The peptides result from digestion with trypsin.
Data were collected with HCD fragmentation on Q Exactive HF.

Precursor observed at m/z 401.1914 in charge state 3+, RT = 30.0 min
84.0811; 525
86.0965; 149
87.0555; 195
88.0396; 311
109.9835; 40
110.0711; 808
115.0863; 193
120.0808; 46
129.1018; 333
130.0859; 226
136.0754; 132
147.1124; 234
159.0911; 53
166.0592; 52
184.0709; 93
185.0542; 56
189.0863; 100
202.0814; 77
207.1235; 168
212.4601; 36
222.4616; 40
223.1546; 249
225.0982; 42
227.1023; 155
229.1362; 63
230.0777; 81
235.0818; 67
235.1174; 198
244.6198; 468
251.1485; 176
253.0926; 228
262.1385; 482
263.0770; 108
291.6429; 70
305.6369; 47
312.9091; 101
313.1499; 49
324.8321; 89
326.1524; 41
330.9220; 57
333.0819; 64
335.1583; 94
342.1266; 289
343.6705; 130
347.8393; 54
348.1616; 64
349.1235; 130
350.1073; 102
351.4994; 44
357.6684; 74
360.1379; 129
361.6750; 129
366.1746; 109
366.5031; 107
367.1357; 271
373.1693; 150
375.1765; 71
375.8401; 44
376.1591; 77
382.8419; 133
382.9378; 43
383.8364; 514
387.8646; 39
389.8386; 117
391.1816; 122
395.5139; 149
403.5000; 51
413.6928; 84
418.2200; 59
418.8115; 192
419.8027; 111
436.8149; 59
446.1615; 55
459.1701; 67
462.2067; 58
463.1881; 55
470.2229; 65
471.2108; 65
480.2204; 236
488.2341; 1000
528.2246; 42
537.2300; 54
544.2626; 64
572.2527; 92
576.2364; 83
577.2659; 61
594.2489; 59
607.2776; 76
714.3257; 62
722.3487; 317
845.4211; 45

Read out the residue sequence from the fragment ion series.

The precursor m/z of 401.1914 at charge 3+ translates to a neutral mass of 1200.552 Da.

y ladder as read from the C-terminus, with water plus a proton (19.018) as the base:
y1 147.1124: +128.0946 = K
y2 262.1385: +115.0261 = D
y3 391.1816: +129.0431 = E
y4 488.2341: +97.0525 = P
y6 722.3487: +234.1146 = tentatively A + Y, or F + S, or H + P, order unknown
Beyond the last y ion, up to the whole peptide (MH+): 479.21 = unidentified residues

b ions: N-terminus first, starting mass one proton (1.007):
b2 230.0777: +229.0704 = tentatively D + N, order unknown
b3 367.1357: +137.0580 = H
b4 480.2204: +113.0847 = L/I
b5 577.2659: +97.0455 = P
b6 714.3257: +137.0598 = H

Result: [gap 229.0704]HLPHPEDK, incomplete where a mass is shown. Each L may be isoleucine.

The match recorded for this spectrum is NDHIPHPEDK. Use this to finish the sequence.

Gap 229.0704 -> ND (229.070)
Its calculated mass is 1200.552 Da, and the precursor gives 1200.552.

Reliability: confident, 99%
Identified fragments:
- 84.0811: imm(K-17)
- 86.0965: imm(L/I)
- 87.0555: a1
- 88.0396: imm(D)
- 110.0711: imm(H)
- 129.1018: y1-18
- 130.0859: y1-17
- 147.1124: y1
- 184.0709: b3(2+)
- 202.0814: a2
- 207.1235: internal PH-28
- 223.1546: internal HI-28
- 225.0982: internal DH-28
- 227.1023: internal PE
- 230.0777: b2
- 235.1174: internal PH
- 244.6198: y4(2+)
- 251.1485: internal HI
- 253.0926: internal DH
- 262.1385: y2
- 313.1499: y5(2+)
- 324.8321: y8(3+)
- 342.1266: internal PED
- 349.1235: b3-18
- 350.1073: b3-17
- 357.6684: b6(2+)
- 361.6750: y6(2+)
- 366.1746: internal DHI
- 367.1357: b3
- 373.1693: y3-18
- 391.1816: y3
- 395.5139: precursor-17(3+)
- 418.2200: y7(2+)
- 462.2067: b4-18
- 463.1881: b4-17
- 470.2229: y4-18
- 471.2108: y4-17
- 480.2204: b4
- 488.2341: y4
- 528.2246: b9(2+)
- 544.2626: y9(2+)
- 576.2364: internal PHPED
- 577.2659: b5
- 607.2776: y5-18
- 714.3257: b6
- 722.3487: y6